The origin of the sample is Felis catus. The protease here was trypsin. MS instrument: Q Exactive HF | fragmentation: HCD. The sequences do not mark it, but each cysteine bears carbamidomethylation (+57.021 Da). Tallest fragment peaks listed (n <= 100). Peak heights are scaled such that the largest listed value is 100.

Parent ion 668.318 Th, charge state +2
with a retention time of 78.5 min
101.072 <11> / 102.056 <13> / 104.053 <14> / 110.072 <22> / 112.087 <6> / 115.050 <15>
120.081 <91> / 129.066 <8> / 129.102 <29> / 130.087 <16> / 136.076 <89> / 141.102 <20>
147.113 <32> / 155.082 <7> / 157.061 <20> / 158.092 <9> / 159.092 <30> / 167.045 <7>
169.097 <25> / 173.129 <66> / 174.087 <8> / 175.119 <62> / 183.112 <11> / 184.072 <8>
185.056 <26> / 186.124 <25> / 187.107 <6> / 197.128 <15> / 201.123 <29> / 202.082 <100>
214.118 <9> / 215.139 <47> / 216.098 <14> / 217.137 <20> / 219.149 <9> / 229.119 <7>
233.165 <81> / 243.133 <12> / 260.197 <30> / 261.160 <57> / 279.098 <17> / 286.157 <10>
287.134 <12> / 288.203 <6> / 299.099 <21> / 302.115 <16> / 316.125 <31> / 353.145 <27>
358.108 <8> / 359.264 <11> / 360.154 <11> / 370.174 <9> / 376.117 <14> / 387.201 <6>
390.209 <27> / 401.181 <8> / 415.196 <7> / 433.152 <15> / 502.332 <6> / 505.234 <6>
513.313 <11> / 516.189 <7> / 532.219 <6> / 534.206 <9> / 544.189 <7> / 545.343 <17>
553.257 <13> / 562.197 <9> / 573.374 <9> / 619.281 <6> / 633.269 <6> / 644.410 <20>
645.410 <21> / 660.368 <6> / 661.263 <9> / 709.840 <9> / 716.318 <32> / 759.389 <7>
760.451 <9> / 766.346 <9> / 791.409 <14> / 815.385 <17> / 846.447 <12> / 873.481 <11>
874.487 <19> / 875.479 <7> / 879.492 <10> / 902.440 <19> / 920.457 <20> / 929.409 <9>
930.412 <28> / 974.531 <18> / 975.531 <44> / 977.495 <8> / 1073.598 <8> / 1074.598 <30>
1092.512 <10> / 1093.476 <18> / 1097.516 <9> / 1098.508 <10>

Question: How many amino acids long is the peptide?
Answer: 10 residues.

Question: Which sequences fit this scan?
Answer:
1. ELYDVYCFAR - 99%

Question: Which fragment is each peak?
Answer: a1 (102.056); imm R-NH3 (112.087); imm F (120.081); imm Y (136.076); y1-NH3 (158.092); y1 (175.119); a2 (215.139); b2 (243.133); y4 (553.257); y5 (716.318); y6 (815.385); y7 (930.412); y8 (1093.476)
Likely also present: SNNVEMDWVLK [z=2] - y1 (147.113); b2 (202.082); y2 (260.197); b3 (316.125); y3 (359.264); b4 (415.196); y4 (545.343); y5 (660.368); y6 (791.409); y7 (920.457)